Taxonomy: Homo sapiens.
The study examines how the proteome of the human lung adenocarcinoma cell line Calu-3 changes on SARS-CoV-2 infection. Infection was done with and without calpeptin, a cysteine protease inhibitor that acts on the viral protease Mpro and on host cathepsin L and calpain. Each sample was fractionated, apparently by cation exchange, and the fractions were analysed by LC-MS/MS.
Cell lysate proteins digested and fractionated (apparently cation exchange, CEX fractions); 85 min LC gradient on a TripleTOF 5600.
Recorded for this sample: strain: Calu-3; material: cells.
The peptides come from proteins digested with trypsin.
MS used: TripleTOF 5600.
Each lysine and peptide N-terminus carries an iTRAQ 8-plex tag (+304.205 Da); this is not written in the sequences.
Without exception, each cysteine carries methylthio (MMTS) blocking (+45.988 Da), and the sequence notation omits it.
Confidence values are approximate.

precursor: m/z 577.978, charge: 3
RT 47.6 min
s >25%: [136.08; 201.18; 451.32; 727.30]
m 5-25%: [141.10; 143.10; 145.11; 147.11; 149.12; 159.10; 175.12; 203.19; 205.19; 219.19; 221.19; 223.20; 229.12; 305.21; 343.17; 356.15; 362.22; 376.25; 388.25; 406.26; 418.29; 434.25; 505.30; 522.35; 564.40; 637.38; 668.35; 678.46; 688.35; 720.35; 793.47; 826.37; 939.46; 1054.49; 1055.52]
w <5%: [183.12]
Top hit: TCGDVLDNLK
Conf.: near certain
PTMs: only the fixed ones
Formula: C59[13C]14H126N18[15N]2O23S2
Monoisotopic mass: 1730.9157 Da
Intensity explained: 46%
Cleavages seen: 7 of 9
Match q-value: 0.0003
Protein: Spermine synthase (SMS, P52788)
Species: Homo sapiens
Residues whose order the peaks leave open: C2-D4
Assignments: 229.12 [internal LD], 305.21 [cleaved tag], 406.26 [b1], 451.32 [y1], 564.40 [y2], 678.46 [y3], 727.30 [b4], 793.47 [y4], 826.37 [b5], 939.46 [b6], 1054.49 [b7]